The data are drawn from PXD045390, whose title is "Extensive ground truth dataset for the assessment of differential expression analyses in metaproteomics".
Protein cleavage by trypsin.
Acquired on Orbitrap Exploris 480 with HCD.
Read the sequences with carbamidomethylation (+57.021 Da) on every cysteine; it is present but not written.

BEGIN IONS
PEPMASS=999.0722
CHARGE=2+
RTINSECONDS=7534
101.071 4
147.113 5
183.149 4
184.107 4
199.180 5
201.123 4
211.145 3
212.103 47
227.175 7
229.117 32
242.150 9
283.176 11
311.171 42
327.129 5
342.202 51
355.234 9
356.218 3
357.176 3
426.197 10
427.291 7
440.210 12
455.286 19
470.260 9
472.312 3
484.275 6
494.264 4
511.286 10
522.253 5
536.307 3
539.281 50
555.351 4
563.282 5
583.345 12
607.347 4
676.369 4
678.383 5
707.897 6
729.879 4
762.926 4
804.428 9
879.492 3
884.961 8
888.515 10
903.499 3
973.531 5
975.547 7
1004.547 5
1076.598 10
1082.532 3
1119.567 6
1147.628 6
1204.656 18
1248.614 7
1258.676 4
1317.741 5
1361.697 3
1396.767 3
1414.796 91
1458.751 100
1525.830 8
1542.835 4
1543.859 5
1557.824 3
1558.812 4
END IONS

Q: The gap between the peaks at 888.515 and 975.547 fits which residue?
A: The gap comes to 87.032. The residue that fits is serine (S), residue mass 87.032.

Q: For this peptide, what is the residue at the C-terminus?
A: Lysine [K].

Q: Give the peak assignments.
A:
147.113: y_1 +K
536.307: y_4 +FLE
607.347: y_5 +A
678.383: y_6 +A
888.515: y_8 +PI
975.547: y_9 +S
1076.598: y_10 +T
1147.628: y_11 +A
1204.656: y_12 +G
1317.741: y_13 +L
1414.796: y_14 +P
707.897: y_14²⁺
1542.835: y_15 +Q
229.117: b_2 +VE
342.202: b_3 +L
455.286: b_4 +L
583.345: b_5 +Q
1396.767: y_14-H2O
1525.830: y_15-NH3
762.926: y_15-H2O²⁺
201.123: a_2
427.291: a_4
555.351: a_5
183.149: internal PL-CO
199.180: internal LL-CO
211.145: internal PL
227.175: internal LL
242.150: internal LQ
355.234: internal LLQ
356.218: internal ELL
357.176: internal ATSP
484.275: internal ELLQ
101.071: Imm-Q

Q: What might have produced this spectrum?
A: VELLQPLGATSPIAAFLEK - 0.99
Likely co-fragmented peptide: LDPNVPIEDTVGAIADMVK, charge 2, m/z 999.02; its peaks: b_4 440.210, b_5 539.281, y_5 563.282, y_6 676.369, y_8 804.428, y_9 903.499, y_10 1004.547, y_11 1119.567, y_12 1248.614, y_13 1361.697, y_14 1458.751, y_15 1557.824